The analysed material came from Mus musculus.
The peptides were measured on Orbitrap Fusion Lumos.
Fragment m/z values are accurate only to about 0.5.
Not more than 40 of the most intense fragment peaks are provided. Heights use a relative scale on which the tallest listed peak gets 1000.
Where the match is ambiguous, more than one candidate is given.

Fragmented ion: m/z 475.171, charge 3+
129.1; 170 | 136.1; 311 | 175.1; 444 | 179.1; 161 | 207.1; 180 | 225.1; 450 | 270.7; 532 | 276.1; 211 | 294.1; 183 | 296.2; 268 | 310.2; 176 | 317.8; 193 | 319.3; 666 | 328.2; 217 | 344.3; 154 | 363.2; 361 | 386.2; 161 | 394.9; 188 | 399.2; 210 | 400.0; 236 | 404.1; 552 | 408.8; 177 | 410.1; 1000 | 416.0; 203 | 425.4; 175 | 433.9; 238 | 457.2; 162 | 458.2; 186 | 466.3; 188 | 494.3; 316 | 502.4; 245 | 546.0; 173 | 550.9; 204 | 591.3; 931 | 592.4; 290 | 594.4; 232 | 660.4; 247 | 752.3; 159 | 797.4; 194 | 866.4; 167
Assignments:
y1: 175.1
y2: 276.1
y3: 363.2
y4: 494.3
y5: 591.3
y5^2: 296.2
b2: 225.1
y7-98: 797.4
y7-98^2: 399.2
b2-18: 207.1
y5 iso1: 592.4
Candidate sequences: {"HSHS[Phospho]HS[Phospho]PMSTR": "75%", "HS[Phospho]HSHS[Phospho]PMSTR": "25%"}
The peaks do not settle the modification site.
Protein match: Transformer-2 protein homolog beta (Tra2b, P62996); Organism: Mus musculus; Observed mass: 1422.491 Da